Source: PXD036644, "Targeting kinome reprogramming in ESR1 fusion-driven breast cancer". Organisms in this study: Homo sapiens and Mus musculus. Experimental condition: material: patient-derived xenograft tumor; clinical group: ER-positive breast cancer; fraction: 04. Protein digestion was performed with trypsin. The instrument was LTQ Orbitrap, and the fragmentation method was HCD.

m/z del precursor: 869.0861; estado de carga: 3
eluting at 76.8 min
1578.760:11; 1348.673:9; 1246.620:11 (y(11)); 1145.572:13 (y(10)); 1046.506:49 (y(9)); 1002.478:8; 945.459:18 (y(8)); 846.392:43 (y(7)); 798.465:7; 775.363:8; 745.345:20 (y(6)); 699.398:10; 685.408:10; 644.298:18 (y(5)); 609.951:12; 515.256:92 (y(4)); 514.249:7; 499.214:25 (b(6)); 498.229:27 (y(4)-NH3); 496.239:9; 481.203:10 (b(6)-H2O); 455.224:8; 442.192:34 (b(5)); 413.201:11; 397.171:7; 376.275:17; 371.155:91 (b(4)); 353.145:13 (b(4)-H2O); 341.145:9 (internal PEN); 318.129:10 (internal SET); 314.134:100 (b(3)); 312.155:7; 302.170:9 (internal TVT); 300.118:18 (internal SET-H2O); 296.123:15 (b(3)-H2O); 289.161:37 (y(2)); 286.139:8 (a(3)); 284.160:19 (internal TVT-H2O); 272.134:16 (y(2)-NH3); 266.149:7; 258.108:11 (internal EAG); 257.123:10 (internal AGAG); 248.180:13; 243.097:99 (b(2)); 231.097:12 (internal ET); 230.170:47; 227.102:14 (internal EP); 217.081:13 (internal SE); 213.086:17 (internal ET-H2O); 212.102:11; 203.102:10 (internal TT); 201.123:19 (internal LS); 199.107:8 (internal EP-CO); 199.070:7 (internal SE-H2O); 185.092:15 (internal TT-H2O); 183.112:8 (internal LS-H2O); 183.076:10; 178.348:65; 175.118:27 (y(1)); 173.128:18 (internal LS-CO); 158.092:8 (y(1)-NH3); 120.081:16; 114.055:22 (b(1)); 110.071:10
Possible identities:
1) (+42.01)-AEAGAGLSETVTETTVTVTTEPENR: 0.99
Modified residues: acetylation on the N-terminus; Precursor error: -1.4 ppm; Share of listed intensity explained: 76%; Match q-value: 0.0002; Protein's organism: Homo sapiens; Neutral mass: 2604.236 Da; Residues the ladder does not order: L7-T14, P22-E23